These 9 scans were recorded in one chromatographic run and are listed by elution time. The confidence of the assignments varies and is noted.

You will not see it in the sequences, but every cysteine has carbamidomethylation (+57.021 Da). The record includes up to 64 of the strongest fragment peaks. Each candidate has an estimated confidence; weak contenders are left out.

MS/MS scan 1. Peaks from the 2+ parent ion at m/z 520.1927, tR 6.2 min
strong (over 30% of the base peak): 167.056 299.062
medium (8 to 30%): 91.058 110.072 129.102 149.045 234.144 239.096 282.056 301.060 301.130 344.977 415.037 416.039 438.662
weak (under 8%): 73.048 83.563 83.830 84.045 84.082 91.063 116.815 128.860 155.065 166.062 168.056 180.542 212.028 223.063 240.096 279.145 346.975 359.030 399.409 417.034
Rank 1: CCTSHCSK - 0.35 or another sequence or form - 0.65
Observed mass: 1038.371 Da
Ions assigned: 84.082 immonium K-17 | 110.072 immonium H | 129.102 y1-18 | 234.144 y2 | 301.130 y5-17^2

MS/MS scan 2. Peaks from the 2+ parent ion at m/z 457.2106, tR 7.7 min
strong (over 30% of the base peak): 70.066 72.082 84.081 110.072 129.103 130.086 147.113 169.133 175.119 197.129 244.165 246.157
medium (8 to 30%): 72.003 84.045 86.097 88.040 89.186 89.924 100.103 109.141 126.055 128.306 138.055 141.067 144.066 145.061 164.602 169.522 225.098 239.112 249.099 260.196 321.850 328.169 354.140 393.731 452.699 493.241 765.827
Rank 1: unassigned
Observed mass: 912.407 Da

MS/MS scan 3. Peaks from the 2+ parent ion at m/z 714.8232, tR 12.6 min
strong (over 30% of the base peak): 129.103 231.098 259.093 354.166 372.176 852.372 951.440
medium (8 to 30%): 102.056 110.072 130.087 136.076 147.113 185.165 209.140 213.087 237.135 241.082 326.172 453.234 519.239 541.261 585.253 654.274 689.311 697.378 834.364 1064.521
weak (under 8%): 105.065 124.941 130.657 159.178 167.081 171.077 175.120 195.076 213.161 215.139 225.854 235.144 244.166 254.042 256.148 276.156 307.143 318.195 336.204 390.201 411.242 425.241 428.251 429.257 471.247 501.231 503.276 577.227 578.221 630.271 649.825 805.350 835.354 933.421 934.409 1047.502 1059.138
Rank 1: unidentified
Observed mass: 1427.632 Da

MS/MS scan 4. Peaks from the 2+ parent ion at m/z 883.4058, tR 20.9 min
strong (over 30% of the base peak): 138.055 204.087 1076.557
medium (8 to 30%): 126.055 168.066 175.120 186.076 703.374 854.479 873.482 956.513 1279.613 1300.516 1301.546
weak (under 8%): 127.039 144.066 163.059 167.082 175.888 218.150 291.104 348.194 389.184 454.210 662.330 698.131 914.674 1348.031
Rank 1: no confident match
Observed mass: 1764.797 Da

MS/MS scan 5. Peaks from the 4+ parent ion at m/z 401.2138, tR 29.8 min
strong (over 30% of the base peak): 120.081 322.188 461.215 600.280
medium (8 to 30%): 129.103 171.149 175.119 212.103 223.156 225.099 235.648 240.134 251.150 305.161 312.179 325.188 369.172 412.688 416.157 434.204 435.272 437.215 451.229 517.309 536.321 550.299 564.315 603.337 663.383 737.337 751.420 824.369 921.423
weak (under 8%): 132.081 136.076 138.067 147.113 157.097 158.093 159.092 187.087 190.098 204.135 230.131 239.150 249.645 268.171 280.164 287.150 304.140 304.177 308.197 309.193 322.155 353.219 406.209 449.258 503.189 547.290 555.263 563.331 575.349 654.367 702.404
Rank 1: no confident match
Observed mass: 1600.826 Da

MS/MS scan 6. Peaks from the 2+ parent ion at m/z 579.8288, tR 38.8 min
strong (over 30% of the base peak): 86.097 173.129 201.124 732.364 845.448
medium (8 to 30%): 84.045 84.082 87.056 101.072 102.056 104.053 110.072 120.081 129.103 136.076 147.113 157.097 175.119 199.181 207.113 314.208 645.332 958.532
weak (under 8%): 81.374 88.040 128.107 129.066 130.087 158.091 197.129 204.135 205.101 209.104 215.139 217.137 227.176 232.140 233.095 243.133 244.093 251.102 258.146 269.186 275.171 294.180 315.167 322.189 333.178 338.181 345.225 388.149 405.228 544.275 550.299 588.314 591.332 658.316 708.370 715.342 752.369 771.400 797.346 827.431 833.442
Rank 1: SILLVGPSGMGK - 0.30 or another sequence or form - 0.70
Observed mass: 1157.643 Da
Ions assigned: 84.082 immonium K-17 | 86.097 immonium L/I | 104.053 immonium M | 129.103 y1-18 | 130.087 y1-17 | 147.113 y1 | 157.097 internal VG | 173.129 a2 | 199.181 internal IL-28 | 201.124 b2 | 204.135 y2 | 227.176 internal IL | 314.208 b3 | 715.342 y8-17 | 732.364 y8 | 845.448 y9 | 958.532 y10

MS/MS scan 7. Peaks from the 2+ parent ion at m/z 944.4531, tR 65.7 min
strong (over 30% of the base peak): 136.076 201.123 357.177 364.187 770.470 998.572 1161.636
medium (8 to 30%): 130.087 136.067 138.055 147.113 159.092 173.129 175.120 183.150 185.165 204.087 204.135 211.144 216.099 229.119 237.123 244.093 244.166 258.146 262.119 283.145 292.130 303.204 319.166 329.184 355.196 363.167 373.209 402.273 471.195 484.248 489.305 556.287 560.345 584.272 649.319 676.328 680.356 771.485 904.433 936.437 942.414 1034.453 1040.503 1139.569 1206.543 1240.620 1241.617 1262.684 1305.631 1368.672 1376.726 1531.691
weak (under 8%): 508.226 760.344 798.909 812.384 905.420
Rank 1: unassigned
Observed mass: 1886.892 Da
Seems to contain ions of: SLYFNTYGGNPLASVVGK (2+), giving 147.113 y1 | 201.123 b2 | 204.135 y2 | 303.204 y3 | 364.187 b3 | 402.273 y4 | 489.305 y5 | 1376.726 y14

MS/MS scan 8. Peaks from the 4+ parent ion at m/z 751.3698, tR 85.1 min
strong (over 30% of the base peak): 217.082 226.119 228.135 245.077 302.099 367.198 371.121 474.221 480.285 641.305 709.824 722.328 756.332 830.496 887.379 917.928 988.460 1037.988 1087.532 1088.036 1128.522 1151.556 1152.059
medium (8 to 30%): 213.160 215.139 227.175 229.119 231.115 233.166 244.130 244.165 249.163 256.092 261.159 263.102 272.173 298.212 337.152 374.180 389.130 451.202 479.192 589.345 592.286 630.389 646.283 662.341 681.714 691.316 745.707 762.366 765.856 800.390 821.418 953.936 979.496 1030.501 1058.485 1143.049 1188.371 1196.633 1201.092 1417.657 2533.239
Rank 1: unassigned
Observed mass: 3001.450 Da

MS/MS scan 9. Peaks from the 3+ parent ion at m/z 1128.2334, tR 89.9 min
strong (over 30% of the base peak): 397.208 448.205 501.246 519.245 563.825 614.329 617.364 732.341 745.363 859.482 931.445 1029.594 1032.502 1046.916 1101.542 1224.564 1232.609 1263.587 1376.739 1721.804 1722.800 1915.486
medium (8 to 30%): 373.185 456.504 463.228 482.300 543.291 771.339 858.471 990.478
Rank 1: AGGPAFLMLGGEGPESSYWVSYPGLEITNLAAK - 0.90
Cleavages seen: 10 of 32; Observed mass: 3381.678 Da; Order not fixed by the main ion series: A1-F6, L9-E12, G13-Y18, W19-V20, S21-Y22, G24-L25, E26-I27, T28-K33
Ions assigned: 373.185 internal WVS | 397.208 internal PGLE | 501.246 b6 | 563.825 y11^2 | 614.329 b7 | 617.364 y6 | 745.363 b8 | 859.482 y8 | 1029.594 y10 | 1101.542 b12 | 1376.739 y13 | 1721.804 b18 | 1722.800 b18 isotope

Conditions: The proteins underwent trypsin digestion. The peptide ions were fragmented by HCD.